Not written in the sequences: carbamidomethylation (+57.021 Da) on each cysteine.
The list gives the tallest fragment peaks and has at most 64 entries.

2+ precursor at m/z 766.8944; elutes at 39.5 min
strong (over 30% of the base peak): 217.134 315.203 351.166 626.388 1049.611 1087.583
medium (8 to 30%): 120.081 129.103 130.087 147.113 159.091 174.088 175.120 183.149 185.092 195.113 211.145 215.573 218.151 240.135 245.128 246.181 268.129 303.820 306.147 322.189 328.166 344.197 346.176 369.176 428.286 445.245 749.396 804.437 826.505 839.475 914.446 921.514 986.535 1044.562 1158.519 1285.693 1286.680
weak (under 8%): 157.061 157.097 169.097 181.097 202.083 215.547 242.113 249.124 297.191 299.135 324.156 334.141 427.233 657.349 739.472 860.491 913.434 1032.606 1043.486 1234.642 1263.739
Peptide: NSPFTCSLPTLPAK
ID confidence: almost certain
Other candidates: none
Elemental formula: C68H109N17O21S
Monoisotopic mass: 1531.7705 Da
Share of listed intensity explained: 38%
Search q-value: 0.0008
From protein: Neutrophil cytosol factor 4 (Ncf4, P97369)
Protein positions: 79-92
Neutral mass: 1531.774 Da
Residues the ladder does not order: N1-S2, P9-T10
Fragment assignments: y3 at 315.203; y6 at 626.388; y10 at 1087.583; y1 at 147.113; y1-H2O at 129.103; y1-NH3 at 130.087; y9 at 986.535; y8 at 826.505; F immonium at 120.081; a2 at 174.088; y4 at 428.286; internal PFT at 346.176; internal PFT-H2O at 328.166; y2 at 218.151; b2 at 202.083; b3 at 299.135; y7 at 739.472; y3-H2O at 297.191; y12-H2O++ at 657.349; y11 at 1234.642

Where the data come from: The sample was taken from Mus musculus. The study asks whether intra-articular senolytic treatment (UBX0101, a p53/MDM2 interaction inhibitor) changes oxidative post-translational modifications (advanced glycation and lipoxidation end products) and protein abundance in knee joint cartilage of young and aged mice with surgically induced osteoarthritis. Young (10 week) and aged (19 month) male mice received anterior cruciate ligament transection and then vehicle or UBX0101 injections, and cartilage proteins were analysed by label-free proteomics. Sample conditions: strain: C57BL/6; material: knee joint cartilage; health: osteoarthritis (anterior cruciate ligament transection). The protein sample was treated with trypsin for digestion. Run on Q Exactive HF.